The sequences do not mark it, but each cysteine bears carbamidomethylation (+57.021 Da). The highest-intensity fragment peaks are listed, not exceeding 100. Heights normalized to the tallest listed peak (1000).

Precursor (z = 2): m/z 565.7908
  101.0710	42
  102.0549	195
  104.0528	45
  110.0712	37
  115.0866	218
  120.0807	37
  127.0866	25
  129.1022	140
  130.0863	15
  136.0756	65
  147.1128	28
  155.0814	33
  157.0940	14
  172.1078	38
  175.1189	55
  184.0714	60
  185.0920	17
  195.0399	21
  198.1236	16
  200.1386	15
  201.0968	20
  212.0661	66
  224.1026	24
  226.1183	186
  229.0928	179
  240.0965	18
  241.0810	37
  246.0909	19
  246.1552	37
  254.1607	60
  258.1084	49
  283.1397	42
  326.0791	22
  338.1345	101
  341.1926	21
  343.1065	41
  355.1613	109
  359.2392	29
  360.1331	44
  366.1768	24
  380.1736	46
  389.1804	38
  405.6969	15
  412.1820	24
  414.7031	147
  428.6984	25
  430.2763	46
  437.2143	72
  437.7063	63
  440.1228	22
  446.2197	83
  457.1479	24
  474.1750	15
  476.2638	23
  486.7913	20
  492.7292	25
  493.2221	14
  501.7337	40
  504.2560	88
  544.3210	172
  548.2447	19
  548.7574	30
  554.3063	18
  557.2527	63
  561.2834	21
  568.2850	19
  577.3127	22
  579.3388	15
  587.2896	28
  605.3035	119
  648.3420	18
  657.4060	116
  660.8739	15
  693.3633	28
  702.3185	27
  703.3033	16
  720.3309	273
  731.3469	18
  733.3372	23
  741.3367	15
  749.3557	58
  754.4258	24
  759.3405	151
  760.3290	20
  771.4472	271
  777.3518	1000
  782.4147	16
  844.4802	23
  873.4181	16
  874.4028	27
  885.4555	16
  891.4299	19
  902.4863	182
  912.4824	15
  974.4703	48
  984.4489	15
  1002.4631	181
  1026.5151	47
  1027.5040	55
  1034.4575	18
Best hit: NNMNINALAR
Certainty: 99%
PTMs: none
Theoretical neutral mass: 1129.5662 Da
Mass error: +0.7 ppm
Share of listed intensity explained: 22%
Bond coverage: 8 of 9
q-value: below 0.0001
Neutral mass: 1129.567 Da
Order not fixed by the main ion series: none
Fragment matches:
- 175.1189: y1
- 246.1552: y2
- 359.2392: y3
- 430.2763: y4
- 544.3210: y5
- 657.4060: y6
- 771.4472: y7
- 902.4863: y8
- 229.0928: b2
- 360.1331: b3
- 474.1750: b4
- 754.4258: y7-NH3
- 885.4555: y8-NH3
- 212.0661: b2-NH3
- 343.1065: b3-NH3
- 457.1479: b4-NH3
- 201.0968: a2
- 104.0528: immonium M

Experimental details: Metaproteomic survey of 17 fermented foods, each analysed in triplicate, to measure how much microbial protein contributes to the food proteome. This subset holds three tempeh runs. The proteins underwent trypsin digestion. Instrument: Orbitrap Exploris 480, HCD.